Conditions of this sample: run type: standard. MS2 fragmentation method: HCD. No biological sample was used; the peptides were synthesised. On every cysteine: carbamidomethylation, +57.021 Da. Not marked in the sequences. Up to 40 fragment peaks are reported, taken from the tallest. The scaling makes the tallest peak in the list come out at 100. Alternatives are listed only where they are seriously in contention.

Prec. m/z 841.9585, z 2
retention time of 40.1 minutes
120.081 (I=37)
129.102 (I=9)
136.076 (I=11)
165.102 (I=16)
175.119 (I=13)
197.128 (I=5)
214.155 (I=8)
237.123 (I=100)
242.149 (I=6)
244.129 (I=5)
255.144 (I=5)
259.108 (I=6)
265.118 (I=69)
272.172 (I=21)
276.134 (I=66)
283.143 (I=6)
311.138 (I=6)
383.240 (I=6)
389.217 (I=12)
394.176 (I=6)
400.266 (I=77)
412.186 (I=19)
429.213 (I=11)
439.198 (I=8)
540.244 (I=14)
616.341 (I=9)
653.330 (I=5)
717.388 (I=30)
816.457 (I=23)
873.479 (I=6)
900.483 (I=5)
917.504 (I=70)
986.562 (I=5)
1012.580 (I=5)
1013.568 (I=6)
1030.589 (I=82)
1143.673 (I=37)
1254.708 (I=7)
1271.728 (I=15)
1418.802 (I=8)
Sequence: TYFQIITVTTDKPR, secure
PTMs: none; Theoretical neutral mass: 1681.9039 Da; Order not fixed by the main ion series: T1-Y2, T10-D11
Identified fragments:
| m/z | ion |
|---|---|
| 120.081 | immonium F |
| 136.076 | immonium Y |
| 175.119 | y1 |
| 214.155 | internal QI-28 |
| 237.123 | a2 |
| 242.149 | internal QI |
| 244.129 | internal DK |
| 255.144 | y2-17 |
| 265.118 | b2 |
| 272.172 | y2 |
| 276.134 | internal FQ |
| 283.143 | internal YF-28 |
| 311.138 | internal YF |
| 383.240 | y3-17 |
| 389.217 | internal FQI |
| 394.176 | b3-18 |
| 400.266 | y3 |
| 412.186 | b3 |
| 439.198 | internal YFQ |
| 540.244 | b4 |
| 616.341 | y5 |
| 653.330 | b5 |
| 717.388 | y6 |
| 816.457 | y7 |
| 900.483 | y8-17 |
| 917.504 | y8 |
| 1012.580 | y9-18 |
| 1013.568 | y9-17 |
| 1030.589 | y9 |
| 1143.673 | y10 |
| 1254.708 | y11-17 |
| 1271.728 | y11 |
| 1418.802 | y12 |